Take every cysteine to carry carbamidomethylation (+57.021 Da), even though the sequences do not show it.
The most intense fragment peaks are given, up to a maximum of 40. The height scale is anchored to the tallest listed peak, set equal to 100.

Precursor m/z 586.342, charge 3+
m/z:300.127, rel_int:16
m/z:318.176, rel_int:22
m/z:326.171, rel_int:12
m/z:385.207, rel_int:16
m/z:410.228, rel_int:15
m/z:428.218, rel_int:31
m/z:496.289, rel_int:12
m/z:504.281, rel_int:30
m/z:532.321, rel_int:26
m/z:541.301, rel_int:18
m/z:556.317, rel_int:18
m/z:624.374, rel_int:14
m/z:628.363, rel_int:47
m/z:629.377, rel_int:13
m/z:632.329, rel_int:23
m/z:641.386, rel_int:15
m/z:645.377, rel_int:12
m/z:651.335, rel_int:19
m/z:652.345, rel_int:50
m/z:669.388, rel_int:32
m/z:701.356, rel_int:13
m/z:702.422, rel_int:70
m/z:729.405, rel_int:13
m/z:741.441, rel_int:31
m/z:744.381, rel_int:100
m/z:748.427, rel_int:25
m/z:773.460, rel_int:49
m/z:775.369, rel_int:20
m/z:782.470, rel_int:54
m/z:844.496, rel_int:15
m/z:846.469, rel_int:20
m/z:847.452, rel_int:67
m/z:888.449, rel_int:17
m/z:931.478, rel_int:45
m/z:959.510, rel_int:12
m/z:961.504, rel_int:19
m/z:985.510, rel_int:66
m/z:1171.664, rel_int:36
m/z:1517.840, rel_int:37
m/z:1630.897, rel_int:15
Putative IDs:
- KLNAEIIKPVFLDEK	fairly high, 90%
Modifications: none; Share of listed intensity explained: 20%; Observed mass: 1756.004 Da
Peak identities: 651.34 = y5; 326.17 = y5²⁺; 847.45 = y7; 556.32 = b5; 669.39 = b6; 782.47 = b7; 741.44 = b13²⁺

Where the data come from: enzyme=trypsin. Acquisition was done on timsTOF Pro.